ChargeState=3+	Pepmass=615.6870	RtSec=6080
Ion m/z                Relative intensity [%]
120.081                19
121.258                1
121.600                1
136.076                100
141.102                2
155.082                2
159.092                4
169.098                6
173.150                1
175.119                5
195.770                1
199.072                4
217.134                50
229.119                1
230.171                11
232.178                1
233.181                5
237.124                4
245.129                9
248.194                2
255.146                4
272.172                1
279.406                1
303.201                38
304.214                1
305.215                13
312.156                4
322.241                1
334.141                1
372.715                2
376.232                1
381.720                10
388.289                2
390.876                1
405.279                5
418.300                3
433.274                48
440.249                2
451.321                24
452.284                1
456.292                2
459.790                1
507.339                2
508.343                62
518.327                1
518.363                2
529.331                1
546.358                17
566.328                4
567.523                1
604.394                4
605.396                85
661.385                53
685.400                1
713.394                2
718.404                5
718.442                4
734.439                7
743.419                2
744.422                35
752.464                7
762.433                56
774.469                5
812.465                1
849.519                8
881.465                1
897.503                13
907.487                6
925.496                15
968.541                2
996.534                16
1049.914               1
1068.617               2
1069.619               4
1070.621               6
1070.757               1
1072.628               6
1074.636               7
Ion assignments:
- y1 +K(+304.21), 451.321
- y2 +G, 508.343
- y3 +P, 605.396
- y3(2+), 303.201
- y4 +F, 752.464
- y5 +P, 849.519
- b1 +(+304.21)-Q, 433.274
- b2 +L, 546.358
- b3 +D, 661.385
- b4 +T, 762.433
- b5 +Y, 925.496
- b6 +A, 996.534
- b2-NH3, 529.331
- b4-H2O, 744.422
- b5-H2O, 907.487
- a1, 405.279
- a2, 518.363
- a4, 734.439
- a5, 897.503
- a6, 968.541
- internal AP-CO, 141.102
- internal PG, 155.082
- internal AP, 169.098
- internal PF-CO, 217.134
- internal LD, 229.119
- internal PF, 245.129
- immonium F, 120.081
- immonium Y, 136.076
- cleaved tag, 305.215
Ranking:
#1 (+304.21)-QLDTYAPFPGK(+304.21) | very strong, 99%
Mods: a TMTpro tag on the N-terminus and a TMTpro tag on K11
Molecular formula: C74[13C]14H135N15[15N]4O23
Monoisotopic mass: 1844.0329 Da
Precursor error: +3.4 ppm
Share of listed intensity explained: 84%
Source protein: Nucleoporin 205 (Nup205, A0A8I5ZJ67)
Protein positions: 870-880
Taxon: Rattus norvegicus

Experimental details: The material is from Rattus norvegicus. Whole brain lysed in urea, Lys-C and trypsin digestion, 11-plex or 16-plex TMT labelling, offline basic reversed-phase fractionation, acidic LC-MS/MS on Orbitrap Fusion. The sample: material: whole brain. Digestion was done with trypsin. The mass spectrometer used was Orbitrap Fusion, with HCD as the fragmentation method.